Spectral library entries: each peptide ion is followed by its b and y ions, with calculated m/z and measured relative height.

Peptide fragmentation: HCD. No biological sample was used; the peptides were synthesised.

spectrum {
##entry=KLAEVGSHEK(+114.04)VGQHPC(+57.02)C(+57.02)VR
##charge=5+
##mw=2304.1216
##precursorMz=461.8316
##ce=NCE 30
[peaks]
175.119/7 = y1
221.637/1 = b4 2+
242.186/5 = b2
313.223/14 = b3
346.154/42 = y5 2+
414.684/12 = y6 2+
434.218/6 = y3
442.266/47 = b4
507.224/26 = y8 2+
540.921/37 = y12 3+
556.758/13 = y9 2+
569.932/48 = y13 3+
588.939/100 = y14 3+
594.249/11 = y4
621.962/16 = y15 3+
677.827/14 = y10 2+
688.655/3 = y17 3+
691.301/70 = y5
742.348/16 = y11 2+
810.878/3 = y12 2+
828.360/9 = y6
1013.440/2 = y8
}

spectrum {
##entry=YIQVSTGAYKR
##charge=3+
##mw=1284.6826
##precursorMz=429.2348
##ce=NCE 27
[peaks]
175.119/13 = y1
277.155/19 = b2
297.672/6 = y5 2+
303.214/5 = y2
348.195/16 = y6 2+
391.711/39 = y7 2+
405.213/6 = b3
441.246/31 = y8 2+
466.277/11 = y3
505.275/44 = y9 2+
537.314/10 = y4
561.817/18 = y10 2+
594.336/37 = y5
695.383/23 = y6
782.416/100 = y7
881.484/21 = y8
}

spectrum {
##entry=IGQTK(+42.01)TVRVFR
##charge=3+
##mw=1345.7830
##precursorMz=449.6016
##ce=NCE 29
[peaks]
171.113/3 = b2
175.119/3 = y1
389.240/2 = y6 2+
400.219/1 = b4
474.293/4 = y7 2+
524.817/17 = y8 2+
588.846/18 = y9 2+
617.357/100 = y10 2+
}

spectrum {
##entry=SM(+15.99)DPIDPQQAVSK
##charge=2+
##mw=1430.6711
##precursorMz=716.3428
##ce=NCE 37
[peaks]
147.113/6 = y1
234.145/20 = y2
235.075/38 = b2
333.213/7 = y3
350.102/35 = b3
379.214/3 = y7 2+
404.250/13 = y4
447.154/3 = b4
532.309/10 = y5
541.796/4 = y10 2+
560.238/2 = b5
660.367/4 = y6
675.265/3 = b6
757.420/100 = y7
872.447/28 = y8
985.531/6 = y9
1082.584/28 = y10
1197.611/8 = y11
}

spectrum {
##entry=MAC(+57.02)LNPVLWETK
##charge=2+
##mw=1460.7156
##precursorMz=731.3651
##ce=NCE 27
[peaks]
147.113/3 = y1
203.085/10 = b2
248.160/9 = y2
363.116/45 = b3
377.203/8 = y3
436.747/3 = y7 2+
476.200/7 = b4
563.282/21 = y4
590.242/11 = b5
630.326/10 = y10 2+
676.366/14 = y5
775.435/4 = y6
872.488/100 = y7
899.448/4 = b8
986.531/59 = y8
1085.527/1 = b9
1099.615/28 = y9
1259.645/16 = y10
1330.682/6 = y11
}

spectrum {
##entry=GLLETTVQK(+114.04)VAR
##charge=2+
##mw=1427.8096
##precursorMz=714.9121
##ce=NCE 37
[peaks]
171.113/26 = b2
175.119/27 = y1
246.156/18 = y2
284.197/20 = b3
345.224/13 = y3
413.239/5 = b4
458.272/2 = y7 2+
508.796/2 = y8 2+
573.317/2 = y9 2+
587.362/26 = y4
686.401/3 = y11 2+
715.421/73 = y5
814.489/50 = y6
842.462/4 = b8
915.537/70 = y7
1016.585/100 = y8
1084.600/11 = b9
1145.627/74 = y9
1258.711/16 = y10
}

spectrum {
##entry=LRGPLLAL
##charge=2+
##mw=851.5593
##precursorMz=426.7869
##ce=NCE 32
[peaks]
132.102/64 = y1
203.139/44 = y2
269.179/3 = b5 2+
270.192/6 = b2
325.721/2 = b6 2+
327.214/2 = b3
424.267/3 = b4
537.351/72 = b5
650.435/100 = b6
721.472/53 = b7
739.482/1 = y7
}

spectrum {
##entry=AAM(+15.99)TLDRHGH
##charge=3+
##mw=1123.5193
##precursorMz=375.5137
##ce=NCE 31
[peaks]
143.081/33 = b2
156.077/100 = y1
213.098/30 = y2
253.633/9 = y4 2+
290.117/3 = b3
311.146/7 = y5 2+
350.157/6 = y3
367.688/25 = y6 2+
418.212/52 = y7 2+
491.730/26 = y8 2+
506.258/26 = y4
527.248/13 = y9 2+
621.285/32 = y5
734.369/30 = y6
835.417/28 = y7
}

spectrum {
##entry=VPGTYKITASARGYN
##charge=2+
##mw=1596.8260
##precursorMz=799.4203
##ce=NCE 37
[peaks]
133.061/6 = y1
197.128/14 = b2
254.150/7 = b3
355.198/14 = b4
509.247/5 = y4
518.261/8 = b5
540.793/5 = y10 2+
545.301/5 = b11 2+
580.284/6 = y5
646.356/9 = b6
667.316/13 = y6
738.353/26 = y7
749.886/25 = y14 2+
759.440/6 = b7
839.401/97 = y8
952.485/100 = y9
1080.580/44 = y10
1243.643/18 = y11
1344.691/5 = y12
1401.712/21 = y13
}